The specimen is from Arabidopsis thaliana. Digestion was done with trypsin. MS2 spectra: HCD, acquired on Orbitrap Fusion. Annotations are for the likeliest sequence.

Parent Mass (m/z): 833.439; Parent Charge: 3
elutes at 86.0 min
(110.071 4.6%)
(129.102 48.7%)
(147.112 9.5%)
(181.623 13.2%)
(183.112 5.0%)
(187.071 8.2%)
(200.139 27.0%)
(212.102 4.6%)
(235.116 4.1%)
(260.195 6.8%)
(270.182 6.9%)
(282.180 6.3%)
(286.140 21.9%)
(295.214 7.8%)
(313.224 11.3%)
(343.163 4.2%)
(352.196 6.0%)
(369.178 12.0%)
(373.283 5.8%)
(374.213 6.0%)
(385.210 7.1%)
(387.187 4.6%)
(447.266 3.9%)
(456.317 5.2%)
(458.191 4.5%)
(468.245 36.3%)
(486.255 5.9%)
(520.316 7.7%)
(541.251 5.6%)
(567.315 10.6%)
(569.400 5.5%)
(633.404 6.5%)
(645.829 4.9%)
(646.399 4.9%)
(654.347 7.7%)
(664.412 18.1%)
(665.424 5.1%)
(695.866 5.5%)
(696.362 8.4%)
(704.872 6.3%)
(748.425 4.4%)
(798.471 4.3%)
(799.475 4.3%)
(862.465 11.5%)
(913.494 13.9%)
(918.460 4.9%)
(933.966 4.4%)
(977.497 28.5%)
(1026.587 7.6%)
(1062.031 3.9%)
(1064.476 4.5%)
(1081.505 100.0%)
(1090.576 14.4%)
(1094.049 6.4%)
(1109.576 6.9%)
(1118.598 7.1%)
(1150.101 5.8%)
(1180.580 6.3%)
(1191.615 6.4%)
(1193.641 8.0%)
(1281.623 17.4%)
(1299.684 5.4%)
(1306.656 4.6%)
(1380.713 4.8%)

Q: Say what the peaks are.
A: 147.112 = y1, 260.195 = y2, 373.283 = y3, 520.316 = y4, 633.404 = y5, 748.425 = y6, 862.465 = y7, 977.497 = y8, 1090.576 = y9, 1191.615 = y10, 1150.101 = y20^2, 200.139 = b2, 313.224 = b3, 664.412 = b6, 1193.641 = b11, 654.347 = b12^2, 704.872 = b13^2, 129.102 = y1-H2O, 456.317 = y4-CH4SO, 569.400 = y5-CH4SO, 798.471 = y7-CH4SO, 913.494 = y8-CH4SO, 1026.587 = y9-CH4SO, 183.112 = b2-NH3, 295.214 = b3-H2O, 646.399 = b6-H2O, 1118.598 = b10-H2O, 645.829 = b12-NH3^2, 695.866 = b13-H2O^2, 696.362 = b13-NH3^2, 343.163 = internal LDN, 352.196 = internal ITH, 374.213 = internal IM(+15.99)L, 458.191 = internal LDND, 110.071 = immonium H, 799.475 = y7-CH4SO 13C

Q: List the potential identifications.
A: AKIITHPNFNGNTLDNDIM(+15.99)LIK
Confidence in the match: confident

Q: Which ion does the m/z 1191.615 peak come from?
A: m/z 1191.615 corresponds to y10, i.e. the last 10 residues (TLDNDIMLIK), charge 1+.

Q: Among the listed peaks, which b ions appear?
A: b2, b3, b6, b11, b12 and b13.